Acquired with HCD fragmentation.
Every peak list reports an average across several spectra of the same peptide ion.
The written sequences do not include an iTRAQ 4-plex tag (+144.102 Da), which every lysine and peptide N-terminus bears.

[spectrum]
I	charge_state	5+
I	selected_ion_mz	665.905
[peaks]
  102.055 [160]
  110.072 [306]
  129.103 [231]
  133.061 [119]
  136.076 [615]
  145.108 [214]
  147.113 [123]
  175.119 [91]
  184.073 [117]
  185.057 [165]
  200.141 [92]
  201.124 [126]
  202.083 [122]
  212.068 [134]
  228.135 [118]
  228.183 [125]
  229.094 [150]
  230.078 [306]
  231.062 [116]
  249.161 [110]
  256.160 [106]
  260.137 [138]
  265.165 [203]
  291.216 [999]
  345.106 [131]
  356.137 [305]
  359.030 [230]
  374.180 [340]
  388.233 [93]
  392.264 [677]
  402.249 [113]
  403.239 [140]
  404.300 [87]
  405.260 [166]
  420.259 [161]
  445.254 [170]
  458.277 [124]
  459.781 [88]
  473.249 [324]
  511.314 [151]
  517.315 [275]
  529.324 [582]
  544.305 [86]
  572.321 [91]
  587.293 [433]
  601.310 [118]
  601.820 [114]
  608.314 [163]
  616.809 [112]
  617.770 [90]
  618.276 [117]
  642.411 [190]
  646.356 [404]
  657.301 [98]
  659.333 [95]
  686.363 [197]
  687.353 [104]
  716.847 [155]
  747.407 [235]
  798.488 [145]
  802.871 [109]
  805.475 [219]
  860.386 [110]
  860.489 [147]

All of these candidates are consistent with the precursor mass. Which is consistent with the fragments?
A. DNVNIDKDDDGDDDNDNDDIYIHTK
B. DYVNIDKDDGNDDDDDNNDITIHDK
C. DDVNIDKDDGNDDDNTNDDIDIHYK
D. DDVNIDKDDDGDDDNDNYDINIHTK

Chosen: A (DNVNIDKDDDGDDDNDNDDIYIHTK).

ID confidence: high
Fragment ions:
291.216 y1+
392.264 y2+
136.076 immonium Y
529.324 y3+
587.293 b4+
374.180 b2+
473.249 b3+
110.072 immonium H
230.078 int DN
805.475 y5+
145.108 intact tag
265.165 y3++
642.411 y4+
445.254 a3+
716.847 b10++
511.314 y3-H2O+
403.239 y5++
260.137 b1+
345.106 int DDN
202.083 int DN-CO
228.135 int NI
231.062 int DD
601.820 b8++
860.386 b13++
802.871 b12++
256.160 y3-H2O++
659.333 b9++
388.233 int DK
200.141 int NI-CO
459.781 y6++
544.305 b7++